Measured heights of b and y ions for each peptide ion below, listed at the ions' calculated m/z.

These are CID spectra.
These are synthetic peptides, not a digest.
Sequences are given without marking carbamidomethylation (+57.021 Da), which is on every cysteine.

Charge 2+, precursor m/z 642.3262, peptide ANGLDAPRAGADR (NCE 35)
186.0873 / 2 (b2);
243.1088 / 15 (b3);
290.1459 / 13 (y2);
323.1750 / 11 (y6^2);
356.1928 / 8 (b4);
361.1830 / 5 (y3);
371.7014 / 55 (y7^2);
398.2090 / 56 (b8^2);
407.2199 / 999 (y8^2);
418.2045 / 23 (y4);
433.7276 / 3 (b9^2);
462.2383 / 5 (b10^2);
464.7334 / 35 (y9^2);
471.2198 / 30 (b5);
489.2416 / 79 (y5);
521.2755 / 13 (y10^2);
542.2569 / 26 (b6);
549.7861 / 71 (y11^2);
606.8076 / 30 (y12^2);
639.3097 / 4 (b7);
645.3427 / 1 (y6);
742.3954 / 17 (y7);
795.4108 / 64 (b8);
813.4326 / 29 (y8);
866.4479 / 14 (b9);
923.4694 / 26 (b10);
928.4595 / 4 (y9);
994.5065 / 8 (b11);
1041.5436 / 4 (y10);
1109.5334 / 341 (b12)

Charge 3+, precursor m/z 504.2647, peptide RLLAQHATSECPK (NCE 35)
147.1128 / 6 (y1);
192.1419 / 2 (b3^2);
244.1656 / 65 (y2);
267.1230 / 2 (y4^2);
270.1924 / 6 (b2);
291.6897 / 11 (b5^2);
360.2192 / 999 (b6^2);
383.2765 / 40 (b3);
395.7378 / 758 (b7^2);
404.1962 / 99 (y3);
446.2616 / 183 (b8^2);
454.3136 / 88 (b4);
465.2109 / 184 (y8^2);
489.7776 / 54 (b9^2);
529.2402 / 5 (y9^2);
533.2388 / 43 (y4);
554.2989 / 122 (b10^2);
564.7587 / 19 (y10^2);
582.3722 / 781 (b5);
620.2708 / 239 (y5);
621.3008 / 71 (y11^2);
634.3142 / 141 (b11^2);
677.8428 / 20 (y12^2);
682.8406 / 23 (b12^2);
719.4311 / 92 (b6);
721.3185 / 826 (y6);
790.4683 / 19 (b7);
792.3557 / 431 (y7);
891.5159 / 7 (b8);
929.4146 / 30 (y8);
978.5479 / 1 (b9);
1057.4731 / 1 (y9);
1107.5906 / 4 (b10);
1128.5103 / 2 (y10);
1241.5942 / 1 (y11);
1267.6212 / 1 (b11)

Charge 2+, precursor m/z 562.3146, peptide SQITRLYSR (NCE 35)
175.1190 / 393 (y1);
216.0979 / 872 (b2);
262.1510 / 214 (y2);
329.1819 / 177 (b3);
347.7034 / 86 (y5^2);
350.2110 / 18 (b6^2);
398.2272 / 134 (y6^2);
425.2143 / 432 (y3);
430.2296 / 183 (b4);
431.7427 / 50 (b7^2);
454.7693 / 372 (y7^2);
475.2587 / 61 (b8^2);
538.2984 / 999 (y4);
586.3307 / 342 (b5);
694.3995 / 81 (y5);
699.4148 / 212 (b6);
795.4471 / 114 (y6);
862.4781 / 477 (b7);
908.5312 / 74 (y7);
949.5101 / 537 (b8)